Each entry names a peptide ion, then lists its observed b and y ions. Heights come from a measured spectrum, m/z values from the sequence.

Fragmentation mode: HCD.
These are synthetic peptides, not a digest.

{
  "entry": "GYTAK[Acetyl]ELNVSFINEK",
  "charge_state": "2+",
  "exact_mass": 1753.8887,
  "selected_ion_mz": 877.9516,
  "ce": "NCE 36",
  "msms": [[390.198, 100, "y3"], [737.383, 72, "y6"], [503.282, 54, "y4"], [221.092, 46, "b2"], [322.140, 43, "b3"], [650.351, 39, "y5"], [147.113, 30, "y1"], [950.494, 30, "y8"], [1063.578, 28, "y9"], [836.451, 24, "y7"], [1192.621, 23, "y10"], [276.155, 19, "y2"], [1362.726, 9, "y11"], [393.177, 8, "b4"], [563.282, 7, "b5"], [692.325, 5, "b6"], [553.280, 2, "b10++"], [1433.763, 2, "y12"], [403.208, 1, "b7++"]]
}

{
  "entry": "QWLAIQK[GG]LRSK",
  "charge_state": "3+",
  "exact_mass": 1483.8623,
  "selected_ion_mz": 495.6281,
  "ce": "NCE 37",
  "msms": [[873.526, 100, "y6"], [745.468, 96, "y5"], [503.330, 67, "y4"], [529.327, 48, "y8++"], [493.809, 42, "y7++"], [390.246, 31, "y3"], [585.870, 24, "y9++"], [986.611, 23, "y7"], [437.267, 20, "y6++"], [1057.648, 14, "y8"], [147.113, 11, "y1"], [234.145, 11, "y2"], [373.238, 6, "y5++"], [315.145, 5, "b2"]]
}

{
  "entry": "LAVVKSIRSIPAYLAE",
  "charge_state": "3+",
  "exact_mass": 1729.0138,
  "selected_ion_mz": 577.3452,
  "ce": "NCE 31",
  "msms": [[148.060, 100, "y1"], [219.098, 77, "y2"], [699.927, 75, "b13++"], [618.395, 58, "b12++"], [284.197, 27, "b3"], [185.128, 25, "b2"], [756.469, 22, "b14++"], [534.350, 11, "b10++"], [1067.693, 8, "b10"], [383.265, 7, "b4"], [1398.847, 7, "b13"], [582.877, 4, "b11++"], [791.988, 4, "b15++"], [1235.783, 4, "b12"], [954.609, 2, "b9"]]
}

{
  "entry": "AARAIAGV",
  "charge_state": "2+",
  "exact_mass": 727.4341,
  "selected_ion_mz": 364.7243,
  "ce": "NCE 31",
  "msms": [[611.362, 100, "b7"], [118.086, 79, "y1"], [175.108, 75, "y2"], [483.304, 66, "b5"], [554.341, 62, "b6"], [370.220, 39, "b4"], [299.183, 31, "b3"], [586.367, 8, "y6"], [657.404, 6, "y7"], [246.145, 5, "y3"], [143.081, 4, "b2"]]
}

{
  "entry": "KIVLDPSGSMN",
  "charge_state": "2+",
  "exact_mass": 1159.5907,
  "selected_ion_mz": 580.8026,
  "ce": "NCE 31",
  "msms": [[133.061, 100, "y1"], [897.504, 57, "b9"], [569.366, 48, "b5"], [1028.544, 45, "b10"], [592.240, 42, "y6"], [264.101, 26, "y2"], [454.339, 21, "b4"], [810.472, 14, "b8"], [707.266, 13, "y7"], [341.255, 12, "b3"], [753.451, 7, "b7"], [242.186, 6, "b2"], [449.256, 5, "b9++"], [495.187, 4, "y5"], [351.133, 2, "y3"], [408.155, 2, "y4"], [820.351, 2, "y8"]]
}

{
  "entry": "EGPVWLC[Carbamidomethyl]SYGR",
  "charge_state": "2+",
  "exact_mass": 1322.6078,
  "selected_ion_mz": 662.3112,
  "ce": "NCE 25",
  "msms": [[941.430, 100, "y7"], [755.350, 97, "y6"], [569.272, 67, "b5"], [642.266, 60, "y5"], [482.236, 17, "y4"], [471.219, 14, "y7++"], [383.193, 11, "b4"], [597.790, 9, "y10++"], [232.140, 8, "y2"], [682.356, 8, "b6"], [1040.498, 7, "y8"], [395.204, 6, "y3"], [284.124, 5, "b3"], [175.119, 3, "y1"], [187.071, 3, "b2"], [1137.551, 3, "y9"], [842.387, 2, "b7"]]
}

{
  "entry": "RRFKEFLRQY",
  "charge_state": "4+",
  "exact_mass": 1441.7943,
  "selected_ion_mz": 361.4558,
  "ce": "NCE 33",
  "msms": [[378.561, 100, "b8+++"], [466.241, 61, "y3"], [359.211, 48, "b5++"], [294.690, 38, "b4++"], [157.108, 28, "b2++"], [421.247, 26, "b9+++"], [432.746, 26, "b6++"], [579.325, 25, "y4"], [182.081, 20, "y1"], [489.288, 20, "b7++"], [239.810, 10, "b5+++"], [460.278, 8, "b3"], [567.338, 8, "b8++"], [288.833, 7, "b6+++"], [726.393, 6, "y5"], [230.643, 5, "b3++"], [717.415, 3, "b5"], [196.796, 2, "b4+++"]]
}